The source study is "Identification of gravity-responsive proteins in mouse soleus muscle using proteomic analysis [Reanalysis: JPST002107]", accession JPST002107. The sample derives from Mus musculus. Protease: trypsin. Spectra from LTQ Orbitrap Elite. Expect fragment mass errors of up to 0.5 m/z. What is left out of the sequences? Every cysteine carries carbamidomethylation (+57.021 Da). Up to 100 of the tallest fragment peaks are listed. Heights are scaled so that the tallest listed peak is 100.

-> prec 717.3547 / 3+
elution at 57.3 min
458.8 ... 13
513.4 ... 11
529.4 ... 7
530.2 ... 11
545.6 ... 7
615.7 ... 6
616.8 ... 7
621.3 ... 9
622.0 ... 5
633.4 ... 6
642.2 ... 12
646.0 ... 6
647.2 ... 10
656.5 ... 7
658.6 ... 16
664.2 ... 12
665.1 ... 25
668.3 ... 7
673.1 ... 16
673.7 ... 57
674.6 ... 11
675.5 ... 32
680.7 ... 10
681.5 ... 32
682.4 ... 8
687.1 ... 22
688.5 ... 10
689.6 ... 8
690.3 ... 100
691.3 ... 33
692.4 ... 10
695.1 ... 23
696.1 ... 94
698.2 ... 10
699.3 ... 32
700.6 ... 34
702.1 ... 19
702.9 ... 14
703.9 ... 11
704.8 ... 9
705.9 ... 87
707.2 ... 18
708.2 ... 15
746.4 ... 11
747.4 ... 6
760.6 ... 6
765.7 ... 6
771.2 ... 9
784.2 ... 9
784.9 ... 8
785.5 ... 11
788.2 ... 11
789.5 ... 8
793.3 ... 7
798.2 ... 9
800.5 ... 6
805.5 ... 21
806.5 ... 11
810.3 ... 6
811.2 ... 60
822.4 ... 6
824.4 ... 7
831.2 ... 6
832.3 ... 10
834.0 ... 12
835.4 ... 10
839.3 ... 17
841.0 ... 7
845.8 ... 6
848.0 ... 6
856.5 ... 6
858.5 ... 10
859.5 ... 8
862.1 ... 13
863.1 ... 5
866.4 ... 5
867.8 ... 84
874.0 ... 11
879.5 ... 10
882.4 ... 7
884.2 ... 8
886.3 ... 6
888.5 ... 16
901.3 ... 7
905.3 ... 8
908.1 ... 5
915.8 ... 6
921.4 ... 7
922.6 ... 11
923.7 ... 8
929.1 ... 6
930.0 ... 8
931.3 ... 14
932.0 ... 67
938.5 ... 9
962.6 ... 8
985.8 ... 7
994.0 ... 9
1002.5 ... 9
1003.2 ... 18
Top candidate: CQKICDQWDRLGTLTQK (confidence 99%)
Elemental formula: C90H148N28O29S2
Monoisotopic mass: 2149.0408 Da
Precursor mass error: +0.7 ppm
Bonds covered: 8 of 16
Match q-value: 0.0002
From protein: Alpha-actinin-2 (Actn2, Q9JI91)
Position in protein: 483-499
Protein's organism: Mus musculus
Order not fixed by the main ion series: C1-K3, Q7-R10, G12-T15
Peak assignments:
  690.3 b(5)
  696.1 b(10)++
  867.8 y(14)++
  811.2 y(13)++
  673.7 y(11)++
  691.3 b(5) 13C
  530.2 b(4)
  647.2 y(6)
  1002.5 b(16)++
  938.5 b(15)++
  760.6 y(7)